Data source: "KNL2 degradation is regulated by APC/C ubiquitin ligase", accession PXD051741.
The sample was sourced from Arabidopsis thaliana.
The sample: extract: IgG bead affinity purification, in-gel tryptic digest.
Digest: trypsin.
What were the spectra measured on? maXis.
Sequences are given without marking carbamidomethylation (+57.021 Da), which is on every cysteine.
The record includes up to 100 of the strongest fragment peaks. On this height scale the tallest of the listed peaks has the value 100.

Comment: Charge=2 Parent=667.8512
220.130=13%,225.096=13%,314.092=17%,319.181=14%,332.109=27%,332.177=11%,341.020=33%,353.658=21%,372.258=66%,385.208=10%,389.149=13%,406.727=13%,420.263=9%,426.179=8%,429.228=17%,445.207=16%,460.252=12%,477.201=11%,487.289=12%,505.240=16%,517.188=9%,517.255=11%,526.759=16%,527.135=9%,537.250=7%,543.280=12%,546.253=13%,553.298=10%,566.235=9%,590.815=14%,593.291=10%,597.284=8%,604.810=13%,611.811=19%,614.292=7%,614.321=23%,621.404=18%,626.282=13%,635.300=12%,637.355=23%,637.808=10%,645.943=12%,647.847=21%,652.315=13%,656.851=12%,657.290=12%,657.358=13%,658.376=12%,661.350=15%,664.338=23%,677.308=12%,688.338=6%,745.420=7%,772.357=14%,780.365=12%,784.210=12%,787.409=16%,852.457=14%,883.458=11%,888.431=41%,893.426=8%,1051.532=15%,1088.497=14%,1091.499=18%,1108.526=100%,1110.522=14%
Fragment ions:
y3: 372.258
y4: 487.289
y9-H2O(2+): 517.255
y10-NH3(2+): 546.253
y7: 787.409
y8: 888.431
y10-NH3: 1091.499
y10: 1108.526
ID: LIGYTGNEDPKK, 0.90
Modified residues: none; Elemental formula: C59H95N15O20; Calculated monoisotopic mass: 1333.6878 Da; Backbone bonds with an ion: 5 of 11; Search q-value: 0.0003